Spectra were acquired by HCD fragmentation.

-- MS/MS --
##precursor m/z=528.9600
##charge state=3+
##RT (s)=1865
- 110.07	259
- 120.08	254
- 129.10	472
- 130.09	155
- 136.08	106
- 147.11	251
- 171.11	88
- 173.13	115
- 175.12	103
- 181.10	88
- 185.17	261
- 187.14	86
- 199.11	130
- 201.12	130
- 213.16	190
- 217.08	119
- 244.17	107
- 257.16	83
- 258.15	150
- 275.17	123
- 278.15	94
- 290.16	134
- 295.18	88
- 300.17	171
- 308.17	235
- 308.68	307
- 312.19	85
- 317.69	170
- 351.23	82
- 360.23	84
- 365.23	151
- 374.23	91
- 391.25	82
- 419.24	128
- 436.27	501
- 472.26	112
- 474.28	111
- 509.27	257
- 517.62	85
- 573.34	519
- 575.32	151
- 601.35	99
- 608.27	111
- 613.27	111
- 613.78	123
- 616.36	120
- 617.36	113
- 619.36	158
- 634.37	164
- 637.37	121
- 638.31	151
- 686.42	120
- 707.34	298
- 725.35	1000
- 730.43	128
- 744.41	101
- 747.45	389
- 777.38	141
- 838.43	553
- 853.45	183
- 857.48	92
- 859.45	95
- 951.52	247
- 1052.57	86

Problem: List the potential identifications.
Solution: KGIHPTIISESFQK [90%]

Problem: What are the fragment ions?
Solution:
* 147.11 = y1
* 275.17 = y2
* 509.27 = y4
* 725.35 = y6
* 838.43 = y7
* 951.52 = y8
* 1052.57 = y9
* 436.27 = b4
* 634.37 = b6
* 317.69 = b6++
* 747.45 = b7
* 374.23 = b7++
* 129.10 = y1-H2O
* 130.09 = y1-NH3
* 257.16 = y2-H2O
* 258.15 = y2-NH3
* 707.34 = y6-H2O
* 419.24 = b4-NH3
* 616.36 = b6-H2O
* 308.68 = b6-H2O++
* 730.43 = b7-NH3
* 365.23 = b7-H2O++
* 171.11 = int GI
* 173.13 = int IS-CO
* 181.10 = int PT-H2O
* 199.11 = int PT
* 201.12 = int IS
* 217.08 = int SE
* 308.17 = int GIH
* 312.19 = int PTI
* 110.07 = imm. H
* 120.08 = imm. F

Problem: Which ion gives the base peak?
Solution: The annotation at m/z 725.35 is y6, which stands for the last 6 residues (SESFQK), charge 1+.